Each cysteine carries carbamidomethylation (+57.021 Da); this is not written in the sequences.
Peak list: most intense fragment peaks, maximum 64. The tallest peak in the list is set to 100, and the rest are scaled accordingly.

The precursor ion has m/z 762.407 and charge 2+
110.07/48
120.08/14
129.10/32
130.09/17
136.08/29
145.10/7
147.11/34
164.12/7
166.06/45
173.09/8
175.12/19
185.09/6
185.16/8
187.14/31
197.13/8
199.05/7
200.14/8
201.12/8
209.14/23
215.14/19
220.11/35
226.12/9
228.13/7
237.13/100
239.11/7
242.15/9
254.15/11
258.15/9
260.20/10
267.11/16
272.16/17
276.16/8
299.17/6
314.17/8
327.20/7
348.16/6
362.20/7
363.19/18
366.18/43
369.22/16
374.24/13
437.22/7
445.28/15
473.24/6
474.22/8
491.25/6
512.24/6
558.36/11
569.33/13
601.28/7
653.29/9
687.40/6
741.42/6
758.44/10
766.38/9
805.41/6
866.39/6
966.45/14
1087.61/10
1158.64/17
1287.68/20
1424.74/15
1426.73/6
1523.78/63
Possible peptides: {"VHEASEIAELANIK": "near certain"}
Mods: none
Chemical formula: C66H110N18O23
Monoisotopic mass: 1522.7991 Da
Bond coverage: 12 of 13
Labelled peaks: 147.11 y1; 260.20 y2; 374.24 y3; 445.28 y4; 558.36 y5; 687.40 y6; 758.44 y7; 1087.61 y10; 1158.64 y11; 1287.68 y12; 1424.74 y13; 237.13 b2; 366.18 b3; 437.22 b4; 653.29 b6; 766.38 b7; 966.45 b9; 129.10 y1-H2O; 130.09 y1-NH3; 741.42 y7-NH3; 348.16 b3-H2O; 209.14 a2; 200.14 int. NI-CO; 228.13 int. NI; 239.11 int. HE-CO; 267.11 int. HE; 299.17 int. LAN; 314.17 int. EIA; 110.07 imm(H)

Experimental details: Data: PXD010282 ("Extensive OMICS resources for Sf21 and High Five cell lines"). Species listed for the study: Spodoptera frugiperda and Trichoplusia ni. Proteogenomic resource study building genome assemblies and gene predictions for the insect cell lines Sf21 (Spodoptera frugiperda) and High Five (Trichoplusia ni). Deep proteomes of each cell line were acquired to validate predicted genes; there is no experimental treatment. Experimental condition: strain: Sf21; material: cells; extract: tryptic peptides, high pH reversed-phase prefractionated; method: MaxQuant Andromeda peak list, HCD FTMS. Digested with trypsin. Where isotope peaks gave a fragment's charge, it was converted to its singly charged m/z.